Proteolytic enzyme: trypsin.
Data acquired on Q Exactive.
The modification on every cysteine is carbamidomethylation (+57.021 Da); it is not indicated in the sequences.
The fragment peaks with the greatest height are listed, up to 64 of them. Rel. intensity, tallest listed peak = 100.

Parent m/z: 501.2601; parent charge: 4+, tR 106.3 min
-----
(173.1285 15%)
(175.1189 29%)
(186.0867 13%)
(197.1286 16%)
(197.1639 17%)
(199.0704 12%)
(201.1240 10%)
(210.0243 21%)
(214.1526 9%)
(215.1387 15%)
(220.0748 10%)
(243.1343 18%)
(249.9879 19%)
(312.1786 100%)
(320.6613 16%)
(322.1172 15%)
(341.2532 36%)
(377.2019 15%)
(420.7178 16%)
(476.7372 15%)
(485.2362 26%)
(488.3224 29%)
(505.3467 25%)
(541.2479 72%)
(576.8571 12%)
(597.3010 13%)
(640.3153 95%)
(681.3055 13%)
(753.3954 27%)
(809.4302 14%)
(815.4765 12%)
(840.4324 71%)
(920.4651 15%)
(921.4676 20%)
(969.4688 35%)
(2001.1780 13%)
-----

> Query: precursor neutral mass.
Computed: 2001.011 Da. Method: (m/z − 1.00728) × 4.

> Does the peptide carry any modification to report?
No, none.

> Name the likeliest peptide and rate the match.
  KVLFCSGQIESIVNDHR | 99%

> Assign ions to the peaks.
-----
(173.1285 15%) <internal-SI-CO>
(175.1189 29%) <y1>
(186.0867 13%) <internal-GQ>
(197.1286 16%) <?>
(197.1639 17%) <?>
(199.0704 12%) <?>
(201.1240 10%) <internal-SI>
(210.0243 21%) <?>
(214.1526 9%) <?>
(215.1387 15%) <internal-IE-CO>
(220.0748 10%) <?>
(243.1343 18%) <internal-IE>
(249.9879 19%) <?>
(312.1786 100%) <y2>
(320.6613 16%) <y5²⁺>
(322.1172 15%) <?>
(341.2532 36%) <b3>
(377.2019 15%) <y6²⁺>
(420.7178 16%) <y7²⁺>
(476.7372 15%) <?>
(485.2362 26%) <y8²⁺>
(488.3224 29%) <b4>
(505.3467 25%) <?>
(541.2479 72%) <y4>
(576.8571 12%) <?>
(597.3010 13%) <y10-NH3²⁺>
(640.3153 95%) <y5>
(681.3055 13%) <?>
(753.3954 27%) <y6>
(809.4302 14%) <?>
(815.4765 12%) <?>
(840.4324 71%) <y7>
(920.4651 15%) <b8>
(921.4676 20%) <?>
(969.4688 35%) <y8>
(2001.1780 13%) <?>
-----

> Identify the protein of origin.
Putative 2-oxoglutarate dehydrogenase subunit (C3747_9g293, A0A2V2XGN7, Trypanosoma cruzi), residues 877 to 893; the same sequence is also encoded elsewhere (other genes: 3).

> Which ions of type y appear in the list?
y1, y2, y4, y5, y6, y7 and y8.

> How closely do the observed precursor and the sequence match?
Against the calculated m/z of 501.2598, the error is +0.5 ppm.

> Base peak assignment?
The peak at m/z 312.1786 is assigned to y2, which represents the last 2 residues (HR), charge 1+.